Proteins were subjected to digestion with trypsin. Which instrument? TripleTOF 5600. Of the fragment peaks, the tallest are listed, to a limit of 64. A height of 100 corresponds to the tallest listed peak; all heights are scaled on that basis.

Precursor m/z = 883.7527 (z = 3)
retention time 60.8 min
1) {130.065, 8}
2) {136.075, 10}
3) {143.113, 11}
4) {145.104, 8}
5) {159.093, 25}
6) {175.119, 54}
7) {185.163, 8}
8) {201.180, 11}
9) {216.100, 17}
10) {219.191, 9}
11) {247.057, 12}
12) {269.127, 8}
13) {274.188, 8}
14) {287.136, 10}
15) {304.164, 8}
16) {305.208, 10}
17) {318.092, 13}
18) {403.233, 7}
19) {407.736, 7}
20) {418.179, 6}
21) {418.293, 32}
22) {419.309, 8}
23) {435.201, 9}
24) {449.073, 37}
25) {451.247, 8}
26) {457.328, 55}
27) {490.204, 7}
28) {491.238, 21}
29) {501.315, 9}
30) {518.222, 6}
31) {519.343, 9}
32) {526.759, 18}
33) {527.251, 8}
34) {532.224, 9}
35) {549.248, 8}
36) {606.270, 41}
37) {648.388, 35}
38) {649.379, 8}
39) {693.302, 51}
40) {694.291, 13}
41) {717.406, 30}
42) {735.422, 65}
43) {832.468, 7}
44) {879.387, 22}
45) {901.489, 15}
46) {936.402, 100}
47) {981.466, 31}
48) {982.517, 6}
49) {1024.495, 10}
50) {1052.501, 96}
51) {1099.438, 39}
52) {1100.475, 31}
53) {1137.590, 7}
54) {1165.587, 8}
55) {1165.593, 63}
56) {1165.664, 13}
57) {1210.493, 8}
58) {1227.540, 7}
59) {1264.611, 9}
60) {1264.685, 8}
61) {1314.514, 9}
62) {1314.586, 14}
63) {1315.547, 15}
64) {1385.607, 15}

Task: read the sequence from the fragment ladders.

The precursor's neutral mass is 2648.236 Da, given m/z 883.7527 and charge 3+.

y-ion ladder, read starting at the C-terminus, from H2O plus a proton (19.018):
y1 175.119: +156.101 = R
y2 304.164: +129.045 = E
y3 435.201: +131.037 = M
y4 549.248: +114.047 = N
y5 606.270: +57.022 = G
y6 693.302: +87.032 = S
y7 879.387: +186.085 = W
y8 936.402: +57.015 = G
y10 1227.540: +291.138 = maybe Q + Y; order not shown
y12 1385.607: +158.067 = maybe A + S, or G + T; order not shown
Taking the last y ion from MH+ leaves 1263.64 = an unassigned stretch

Series: b; read from: N-terminus; start: a proton (1.007):
b1 418.293: +417.286 = L/I with the terminal +304.21
b2 519.343: +101.050 = T
b3 648.388: +129.045 = E
b4 735.422: +87.034 = S
b5 832.468: +97.046 = P
b6 981.466: +148.998 = C(+45.99)
b7 1052.501: +71.035 = A
b8 1165.593: +113.092 = L/I

The complement of y 1385.607 lies 99.05 from b 1165.593: V

Combined: (+304.21)-LTESPC(+45.99)ALV[158.067 Da][291.138 Da]GWSGNMER. These steps give only the mass of each gap. L = Leu or Ile.

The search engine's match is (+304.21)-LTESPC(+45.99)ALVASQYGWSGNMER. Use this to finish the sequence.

Gap 158.067 -> AS (158.069)
Gap 291.138 -> QY (291.122)
The peptide's calculated mass is 2648.234 Da.

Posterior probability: 0.99
Interpreted peaks: y1+ 175.119 | y2+ 304.164 | y3+ 435.201 | y4+ 549.248 | y5+ 606.270 | y6+ 693.302 | y7+ 879.387 | y8+ 936.402 | y10+ 1227.540 | y12+ 1385.607 | b1+ 418.293 | b2+ 519.343 | b3+ 648.388 | b4+ 735.422 | b5+ 832.468 | b6+ 981.466 | b7+ 1052.501 | b8+ 1165.593 | y2-NH3+ 287.136 | y3-NH3+ 418.179 | y4-NH3+ 532.224 | y10-NH3+ 1210.493 | b4-H2O+ 717.406 | internal-SQ 216.100 | internal-PC(+45.99) 247.057 | internal-PC(+45.99)A 318.092 | imm. Y 136.075 | imm. W 159.093